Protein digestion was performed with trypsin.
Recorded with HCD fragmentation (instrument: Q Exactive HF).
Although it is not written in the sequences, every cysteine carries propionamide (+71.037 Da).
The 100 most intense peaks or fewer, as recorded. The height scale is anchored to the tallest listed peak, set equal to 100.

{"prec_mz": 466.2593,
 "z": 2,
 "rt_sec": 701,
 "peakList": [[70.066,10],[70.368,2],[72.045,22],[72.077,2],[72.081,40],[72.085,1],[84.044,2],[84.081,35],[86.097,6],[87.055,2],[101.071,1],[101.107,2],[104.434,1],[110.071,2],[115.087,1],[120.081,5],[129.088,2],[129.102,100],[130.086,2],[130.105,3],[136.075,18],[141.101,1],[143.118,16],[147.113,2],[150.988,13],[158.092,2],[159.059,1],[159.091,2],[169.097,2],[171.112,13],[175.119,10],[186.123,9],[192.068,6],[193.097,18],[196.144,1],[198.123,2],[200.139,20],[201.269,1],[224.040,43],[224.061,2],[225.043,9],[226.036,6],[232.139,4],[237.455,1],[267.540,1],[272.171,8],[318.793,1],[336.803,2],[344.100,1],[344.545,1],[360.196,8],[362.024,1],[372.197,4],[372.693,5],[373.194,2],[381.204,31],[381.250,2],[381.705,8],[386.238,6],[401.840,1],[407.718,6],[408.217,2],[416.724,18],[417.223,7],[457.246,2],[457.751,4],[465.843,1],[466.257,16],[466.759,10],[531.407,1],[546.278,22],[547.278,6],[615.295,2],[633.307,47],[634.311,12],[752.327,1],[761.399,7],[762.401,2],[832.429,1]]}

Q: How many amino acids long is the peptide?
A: The peptide has 8 residues.

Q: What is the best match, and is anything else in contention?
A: VAKSWQGR (prob. 0.99)

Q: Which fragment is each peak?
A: 175.12 = y1 +R; 232.14 = y2 +G; 360.20 = y3 +Q; 546.28 = y4 +W; 633.31 = y5 +S; 761.40 = y6 +K; 381.20 = y6++; 416.72 = y7++ +A; 171.11 = b2 +VA; 386.24 = b4 +KS; 158.09 = y1-NH3; 615.30 = y5-H2O; 372.20 = y6-H2O++; 372.69 = y6-NH3++; 407.72 = y7-H2O++; 143.12 = a2; 466.26 = p++; 200.14 = int(AK); 72.08 = immonium V; 84.04 = immonium Q-NH3; 84.08 = immonium K-NH3; 101.07 = immonium Q; 101.11 = immonium K; 159.09 = immonium W; 373.19 = y6-NH3++ iso1; 381.71 = y6++ iso1; 408.22 = y7-H2O++ iso1; 417.22 = y7++ iso1; 466.76 = p++ iso1; 547.28 = y4 iso1; 634.31 = y5 iso1; 762.40 = y6 iso1

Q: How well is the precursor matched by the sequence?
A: Against the calculated m/z of 466.2591, the error is +0.5 ppm.

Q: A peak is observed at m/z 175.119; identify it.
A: The peak at m/z 175.119 is the ion y1, which here means the last residue (R), charge 1+.

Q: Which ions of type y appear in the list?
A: y1, y2, y3, y4, y5, y6 and y7.

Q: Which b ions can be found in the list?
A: b2 and b4.